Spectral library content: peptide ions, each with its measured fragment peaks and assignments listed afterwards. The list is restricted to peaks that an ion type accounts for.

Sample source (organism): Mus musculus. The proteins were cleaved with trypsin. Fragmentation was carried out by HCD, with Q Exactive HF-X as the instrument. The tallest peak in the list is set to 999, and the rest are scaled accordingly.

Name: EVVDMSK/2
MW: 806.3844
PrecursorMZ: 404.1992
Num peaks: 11
72.08 999 imm V
84.05 120 imm E-H2O
84.08 342 imm K-NH3
88.04 79 imm D
129.10 754 y1-H2O
147.11 422 y1
201.12 363 a2
234.15 375 y2
365.19 233 y3
480.21 478 y4
579.28 285 y5
Confidence: near certain

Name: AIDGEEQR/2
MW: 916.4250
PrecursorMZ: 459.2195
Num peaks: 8
84.04 34 imm E-H2O
86.10 482 imm L/I
157.13 999 a2
175.12 168 y1
185.13 200 b2
303.18 80 y2
618.28 203 y5
733.31 513 y6
Confidence: very likely

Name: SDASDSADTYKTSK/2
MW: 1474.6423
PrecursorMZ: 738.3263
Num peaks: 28
129.10 285 y1-H2O
147.11 172 y1
159.08 166 internal AS
175.07 268 a2
203.07 999 b2
234.14 177 y2
246.11 79 a3
256.09 195 b3-H2O
274.10 682 b3
335.19 315 y3
343.12 161 b4-H2O
361.13 180 b4
458.15 128 b5-H2O
463.29 203 y4
476.16 137 b5
500.75 106 y9^2+
558.26 70 y10^2+
592.78 65 y11-H2O^2+
601.78 161 y11^2+
626.35 155 y5
637.30 288 y12^2+
727.40 278 y6
842.43 364 y7
913.47 292 y8
1000.49 438 y9
1115.52 392 y10
1202.55 358 y11
1273.58 125 y12
Confidence: near certain